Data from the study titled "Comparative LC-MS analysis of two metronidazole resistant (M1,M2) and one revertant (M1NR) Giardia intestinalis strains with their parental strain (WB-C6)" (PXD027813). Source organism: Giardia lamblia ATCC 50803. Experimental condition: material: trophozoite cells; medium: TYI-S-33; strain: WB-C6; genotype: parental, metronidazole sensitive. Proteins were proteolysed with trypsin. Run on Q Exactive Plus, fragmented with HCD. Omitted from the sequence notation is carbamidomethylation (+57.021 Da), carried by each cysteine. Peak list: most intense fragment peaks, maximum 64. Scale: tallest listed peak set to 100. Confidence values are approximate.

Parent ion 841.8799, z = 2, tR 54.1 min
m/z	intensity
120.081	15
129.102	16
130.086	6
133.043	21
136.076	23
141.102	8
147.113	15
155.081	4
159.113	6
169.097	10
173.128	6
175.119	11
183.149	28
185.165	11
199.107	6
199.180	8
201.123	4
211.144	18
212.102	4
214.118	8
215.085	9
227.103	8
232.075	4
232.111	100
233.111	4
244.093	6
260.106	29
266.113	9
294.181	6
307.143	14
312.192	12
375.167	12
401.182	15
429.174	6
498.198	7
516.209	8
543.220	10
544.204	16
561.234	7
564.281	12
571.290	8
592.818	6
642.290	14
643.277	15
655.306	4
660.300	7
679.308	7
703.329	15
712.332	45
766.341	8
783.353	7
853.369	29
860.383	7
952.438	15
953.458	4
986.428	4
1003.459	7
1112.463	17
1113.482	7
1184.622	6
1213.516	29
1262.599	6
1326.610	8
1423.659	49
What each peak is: 147.113 (y1) | 307.143 (y2) | 564.281 (y5) | 679.308 (y6) | 766.341 (y7) | 853.369 (y8) | 952.438 (y9) | 1112.463 (y10) | 1213.516 (y11) | 1326.610 (y12) | 1423.659 (y13) | 712.332 (y13^2+) | 260.106 (b2) | 571.290 (b5) | 129.102 (y1-H2O) | 130.086 (y1-NH3) | 703.329 (y13-H2O^2+) | 133.043 (a1) | 232.111 (a2) | 173.128 (SI-CO internal) | 183.149 (PL-CO internal) | 201.123 (SI internal) | 211.144 (PL internal) | 294.181 (PLT-H2O internal) | 312.192 (PLT internal) | 375.167 (LTC internal)
Possible sequences: {"CVPLTCVSSDGSICK": "99%"}
Modifications: only the fixed ones | Chemical formula: C67H115N19O25S3 | Matched intensity: 63% | Backbone bonds with an ion: 11 of 14 | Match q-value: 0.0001 | Order not fixed by the main ion series: C1-V2, G11-I13